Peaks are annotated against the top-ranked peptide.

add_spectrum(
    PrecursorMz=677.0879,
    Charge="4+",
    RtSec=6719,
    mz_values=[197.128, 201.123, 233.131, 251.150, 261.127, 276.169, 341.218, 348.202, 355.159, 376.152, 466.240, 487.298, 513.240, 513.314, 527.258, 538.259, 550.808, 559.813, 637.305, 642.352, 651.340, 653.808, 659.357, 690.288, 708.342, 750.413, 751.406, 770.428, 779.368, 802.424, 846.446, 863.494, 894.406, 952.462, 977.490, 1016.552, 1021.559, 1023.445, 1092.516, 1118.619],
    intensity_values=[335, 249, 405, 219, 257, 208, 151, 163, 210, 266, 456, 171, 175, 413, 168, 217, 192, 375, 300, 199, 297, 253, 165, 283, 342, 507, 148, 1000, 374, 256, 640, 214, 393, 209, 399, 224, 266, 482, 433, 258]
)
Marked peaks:
- 637.305: y5
- 708.342: y6
- 894.406: y8
- 1023.445: y9
- 952.462: y17(2+)
- 276.169: b2
- 802.424: b6
- 355.159: internal-PEQ
- 527.258: internal-ELFH
Candidate: FKELFHPEQLIN[Deamidated]GKEDAANNYAR, probability 75% / other, probability 25%
Measured neutral mass: 2704.322 Da

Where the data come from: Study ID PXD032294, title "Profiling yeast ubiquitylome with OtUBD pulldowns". Organism: Saccharomyces cerevisiae. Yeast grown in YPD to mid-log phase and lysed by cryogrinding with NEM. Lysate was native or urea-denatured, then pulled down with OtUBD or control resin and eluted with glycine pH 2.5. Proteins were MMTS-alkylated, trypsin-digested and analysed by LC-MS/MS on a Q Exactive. The sample: material: whole cell lysate, affinity pulldown eluate; medium: YPD; time: mid-exponential phase. Digest: trypsin. For these measurements the instrument was Q Exactive.